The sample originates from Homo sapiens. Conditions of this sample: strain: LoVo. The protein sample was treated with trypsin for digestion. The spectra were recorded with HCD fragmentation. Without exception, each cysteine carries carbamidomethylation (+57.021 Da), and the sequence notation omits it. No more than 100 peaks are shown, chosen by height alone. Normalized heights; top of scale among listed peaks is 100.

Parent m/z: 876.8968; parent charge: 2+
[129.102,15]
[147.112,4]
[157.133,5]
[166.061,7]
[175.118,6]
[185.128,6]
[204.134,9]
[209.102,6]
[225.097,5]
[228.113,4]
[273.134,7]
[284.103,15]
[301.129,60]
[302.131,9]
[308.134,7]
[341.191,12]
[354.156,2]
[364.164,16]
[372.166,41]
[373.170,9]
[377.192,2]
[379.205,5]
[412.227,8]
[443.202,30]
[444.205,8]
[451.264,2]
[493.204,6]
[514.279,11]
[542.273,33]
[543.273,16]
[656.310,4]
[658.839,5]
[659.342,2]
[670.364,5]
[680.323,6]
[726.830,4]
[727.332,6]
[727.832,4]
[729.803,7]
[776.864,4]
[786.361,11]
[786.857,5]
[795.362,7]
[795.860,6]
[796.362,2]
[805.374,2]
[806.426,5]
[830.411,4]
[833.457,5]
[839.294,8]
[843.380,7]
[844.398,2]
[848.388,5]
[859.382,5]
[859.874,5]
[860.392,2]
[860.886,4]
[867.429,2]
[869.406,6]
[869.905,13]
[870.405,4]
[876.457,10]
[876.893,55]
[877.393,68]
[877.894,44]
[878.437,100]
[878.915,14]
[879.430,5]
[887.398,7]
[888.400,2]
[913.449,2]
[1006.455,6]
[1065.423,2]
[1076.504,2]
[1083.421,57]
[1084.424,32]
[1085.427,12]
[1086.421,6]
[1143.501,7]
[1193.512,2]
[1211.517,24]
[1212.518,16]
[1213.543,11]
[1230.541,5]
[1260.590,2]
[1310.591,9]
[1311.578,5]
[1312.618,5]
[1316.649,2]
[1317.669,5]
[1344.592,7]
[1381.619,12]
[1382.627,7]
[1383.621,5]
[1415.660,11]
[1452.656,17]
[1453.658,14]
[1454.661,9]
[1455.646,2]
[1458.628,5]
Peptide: YHAAVKPFGCEECGK
Assignment confidence: 0.99
Next best: -
Molecular formula: C76H113N21O23S2
Explained intensity: 65%
Protein: Zinc finger protein 316 (ZNF316, A6NFI3)
Position in protein: 366-380
Observed mass: 1751.779 Da
Ion assignments: 147.112: y1, 204.134: y2, 364.164: y3, 493.204: y4, 839.294: y7, 1083.421: y9, 1211.517: y10, 1310.591: y11, 1381.619: y12, 1452.656: y13, 726.830: y13 2+, 795.362: y14 2+, 301.129: b2, 372.166: b3, 443.202: b4, 542.273: b5, 670.364: b6, 1260.590: b11, 129.102: y1-H2O, 1193.512: y10-H2O, 786.361: y14-H2O 2+, 354.156: b3-H2O, 273.134: a2, 514.279: a5, 876.893: precursor 2+, 209.102: int(HA), 379.205: int(HAAV), 302.131: b2 M+1, 373.170: b3 M+1, 444.205: b4 M+1, 543.273: b5 M+1, 727.332: y13 2+ M+1, 727.832: y13 2+ M+2, 786.857: y14-H2O 2+ M+1, 795.860: y14 2+ M+1, 796.362: y14 2+ M+2, 877.393: precursor 2+ M+1, 877.894: precursor 2+ M+2, 1084.424: y9 M+1, 1085.427: y9 M+2, 1086.421: y9 M+3, 1212.518: y10 M+1, 1382.627: y12 M+1, 1383.621: y12 M+2, 1453.658: y13 M+1, 1454.661: y13 M+2